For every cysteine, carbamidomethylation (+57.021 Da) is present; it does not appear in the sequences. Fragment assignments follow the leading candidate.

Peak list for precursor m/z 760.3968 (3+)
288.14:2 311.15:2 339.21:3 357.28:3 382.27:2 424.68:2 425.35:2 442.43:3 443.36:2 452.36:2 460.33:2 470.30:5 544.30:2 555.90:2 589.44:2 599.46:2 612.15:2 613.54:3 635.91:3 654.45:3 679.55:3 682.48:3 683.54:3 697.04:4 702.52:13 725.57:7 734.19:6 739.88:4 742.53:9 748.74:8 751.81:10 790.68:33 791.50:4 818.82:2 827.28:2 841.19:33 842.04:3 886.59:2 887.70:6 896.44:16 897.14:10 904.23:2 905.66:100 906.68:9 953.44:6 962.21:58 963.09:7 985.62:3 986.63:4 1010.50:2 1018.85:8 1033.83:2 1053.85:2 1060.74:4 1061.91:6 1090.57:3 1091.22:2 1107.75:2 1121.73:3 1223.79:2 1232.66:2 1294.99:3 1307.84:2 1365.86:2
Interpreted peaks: 339.21: b4-H2O | 357.28: b4 | 382.27: y3 | 452.36: b5-H2O | 470.30: b5 | 702.52: y19-H2O+++ | 790.68: y14++ | 841.19: y15++ | 896.44: y8 | 905.66: y16++ | 962.21: y17++ | 1018.85: y18++ | 1090.57: y20++
Sequences that fit:
1) VGSLIETPATYNHLSAQDNLK(+8.01) - 99%
Chemical formula: C93[13C]6H159N25[15N]2O34 | Theoretical neutral mass: 2278.1685 Da | Explained intensity: 60% | Protein match: Lantibiotic immunity protein F (bsaF, A0A0H3K976) | Position in protein: 77-97 | Organism: Staphylococcus aureus | Observed mass: 2278.169 Da | Order not shown by the fragments: G2-S3, P8-H13, L14-D18, N19-K21

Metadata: Sample species: Staphylococcus aureus subsp. aureus str. Newman. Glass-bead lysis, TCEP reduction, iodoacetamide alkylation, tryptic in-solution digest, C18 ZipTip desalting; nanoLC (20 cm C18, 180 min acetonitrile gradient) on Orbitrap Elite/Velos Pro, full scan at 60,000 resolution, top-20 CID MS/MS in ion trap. Recorded for this sample: strain: Newman; material: cells; medium: chemically defined medium without methionine; treatment: methionine addition after methionine deprivation; dose: 10 mM methionine. The enzyme used for digestion was trypsin. Fragment m/z values are accurate only to about 0.5.